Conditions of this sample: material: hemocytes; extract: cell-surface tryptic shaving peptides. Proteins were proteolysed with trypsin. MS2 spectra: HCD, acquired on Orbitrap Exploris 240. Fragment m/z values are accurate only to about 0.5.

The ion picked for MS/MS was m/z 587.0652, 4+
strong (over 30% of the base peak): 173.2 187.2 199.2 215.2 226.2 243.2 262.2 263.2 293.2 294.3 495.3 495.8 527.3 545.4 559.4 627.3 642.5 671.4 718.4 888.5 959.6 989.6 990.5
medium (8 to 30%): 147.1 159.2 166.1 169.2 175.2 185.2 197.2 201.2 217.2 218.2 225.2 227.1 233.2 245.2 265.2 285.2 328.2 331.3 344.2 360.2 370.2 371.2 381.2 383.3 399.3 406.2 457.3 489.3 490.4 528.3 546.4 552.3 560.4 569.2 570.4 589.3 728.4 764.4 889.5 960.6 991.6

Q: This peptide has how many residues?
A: Residue count: 20.

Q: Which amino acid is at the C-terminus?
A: Arginine, written R.

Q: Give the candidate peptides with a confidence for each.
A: QGVIFPPVYEILPQHHLDSR - high

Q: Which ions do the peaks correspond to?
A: y1 = 175.2, y2-NH3 = 245.2, y2 = 262.2, b3 = 285.2, y3-NH3 = 360.2, b4-NH3 = 381.2, y10+++ = 406.2, y4 = 490.4, y8++ = 495.3, b5-H2O = 527.3, b5 = 545.4, b5 isotope = 546.4, y5 = 627.3, b6 = 642.5, b13-H2O++ = 718.4, y6 = 764.4, y8 = 989.6, y8 isotope = 990.5

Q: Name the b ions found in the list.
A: b3, b5 and b6.